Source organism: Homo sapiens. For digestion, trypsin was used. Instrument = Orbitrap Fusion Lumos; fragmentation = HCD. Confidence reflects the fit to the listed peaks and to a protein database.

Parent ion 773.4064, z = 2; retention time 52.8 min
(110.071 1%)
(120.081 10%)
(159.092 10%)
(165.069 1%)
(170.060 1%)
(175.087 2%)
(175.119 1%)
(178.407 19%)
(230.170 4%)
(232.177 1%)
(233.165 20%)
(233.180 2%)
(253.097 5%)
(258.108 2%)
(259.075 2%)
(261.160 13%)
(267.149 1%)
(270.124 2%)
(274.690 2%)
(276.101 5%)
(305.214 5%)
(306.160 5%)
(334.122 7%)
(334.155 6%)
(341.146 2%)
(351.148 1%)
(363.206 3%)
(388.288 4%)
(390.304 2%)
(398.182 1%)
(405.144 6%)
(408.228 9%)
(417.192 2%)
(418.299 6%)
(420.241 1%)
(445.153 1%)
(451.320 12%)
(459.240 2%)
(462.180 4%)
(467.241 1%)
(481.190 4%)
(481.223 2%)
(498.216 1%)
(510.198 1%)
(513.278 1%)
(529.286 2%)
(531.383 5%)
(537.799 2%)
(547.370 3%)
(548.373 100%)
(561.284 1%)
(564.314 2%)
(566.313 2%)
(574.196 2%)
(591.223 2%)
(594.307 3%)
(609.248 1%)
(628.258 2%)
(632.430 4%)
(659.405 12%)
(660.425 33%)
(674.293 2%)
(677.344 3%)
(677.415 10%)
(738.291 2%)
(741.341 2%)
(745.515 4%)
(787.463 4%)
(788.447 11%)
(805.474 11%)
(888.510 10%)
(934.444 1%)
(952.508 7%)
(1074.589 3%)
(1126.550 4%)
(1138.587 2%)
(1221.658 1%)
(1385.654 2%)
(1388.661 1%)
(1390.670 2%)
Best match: LFFWM(+15.99)QEPK(+304.21) - 99%
Mods: oxidation on M5 and a TMTpro tag on K9
Elemental formula: C69[13C]7H109N13[15N]2O17S
Mass error: -2.6 ppm
Intensity explained: 69%
Backbone bonds with an ion: 7 of 8
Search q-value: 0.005
Residues whose order the peaks leave open: L1-F2
Identified fragments: Imm-F = 120.081, Imm-W = 159.092, a2 = 233.165, int QE = 258.108, b2 = 261.160, int M(+15.99)Q = 276.101, cleaved tag = 305.214, int FW-CO = 306.160, int WM(+15.99) = 334.122, int FW = 334.155, int M(+15.99)QE = 405.144, b3 = 408.228, y1 = 451.320, int WM(+15.99)Q = 462.180, int FWM(+15.99) = 481.190, int FFW = 481.223, y2 = 548.373, y6-NH3^2 = 561.284, a4 = 566.313, int WM(+15.99)QE = 591.223, b4 = 594.307, int FWM(+15.99)Q = 609.248, int FFWM(+15.99) = 628.258, y3-H2O = 659.405, b5-CH4SO = 677.344, y3 = 677.415, b5 = 741.341, y4-H2O = 787.463, y4-NH3 = 788.447, y4 = 805.474, y5-CH4SO = 888.510, b7-CH4SO = 934.444, y5 = 952.508, y6-CH4SO = 1074.589, y6 = 1138.587, y7-CH4SO = 1221.658